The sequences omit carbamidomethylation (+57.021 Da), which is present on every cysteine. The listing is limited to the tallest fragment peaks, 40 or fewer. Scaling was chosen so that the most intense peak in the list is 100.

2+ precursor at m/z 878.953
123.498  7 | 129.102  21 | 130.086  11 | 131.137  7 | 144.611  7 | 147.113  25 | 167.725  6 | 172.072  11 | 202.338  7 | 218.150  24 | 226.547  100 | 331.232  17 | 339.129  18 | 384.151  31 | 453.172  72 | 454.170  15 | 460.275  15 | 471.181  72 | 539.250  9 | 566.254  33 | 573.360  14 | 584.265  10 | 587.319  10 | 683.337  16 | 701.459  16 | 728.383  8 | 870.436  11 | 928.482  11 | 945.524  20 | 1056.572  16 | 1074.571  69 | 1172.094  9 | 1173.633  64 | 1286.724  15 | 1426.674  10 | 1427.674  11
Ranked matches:
1. [Gln->pyro-Glu]-QTGNSLVEEDKIELAK [99%]
PTMs: cyclisation to pyroglutamate on the N-terminus; Precursor neutral mass: 1755.891 Da; Stretches of unproven order: Q1-N4, E9-D10
Peak labels: b5-H2O+ 453.17; b5+ 471.18; y9+ 1074.57; y10+ 1173.63; b6-H2O+ 566.25; b4+ 384.15; y1+ 147.11; y2+ 218.15; y1-H2O+ 129.10; y8+ 945.52; y3+ 331.23; b7+ 683.34; y6+ 701.46; y9-H2O+ 1056.57; y4+ 460.28; y11+ 1286.72; y5+ 573.36; y8-NH3+ 928.48; y1-NH3+ 130.09; b13+ M+1 1427.67; parent-NH3++ 870.44; int. GN 172.07; b6+ 584.27; y10++ 587.32; b13+ 1426.67

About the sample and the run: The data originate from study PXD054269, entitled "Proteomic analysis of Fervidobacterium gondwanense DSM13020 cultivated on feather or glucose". The analysed material came from Fervidobacterium gondwanense DSM 13020. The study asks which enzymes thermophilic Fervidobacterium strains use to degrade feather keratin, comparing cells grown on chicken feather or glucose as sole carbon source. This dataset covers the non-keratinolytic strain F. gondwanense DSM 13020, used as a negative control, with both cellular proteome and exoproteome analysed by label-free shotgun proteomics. The sample: strain: DSM 13020; genome: CP126501. Digestion protease: trypsin. The mass spectrometer was Orbitrap Exploris 480.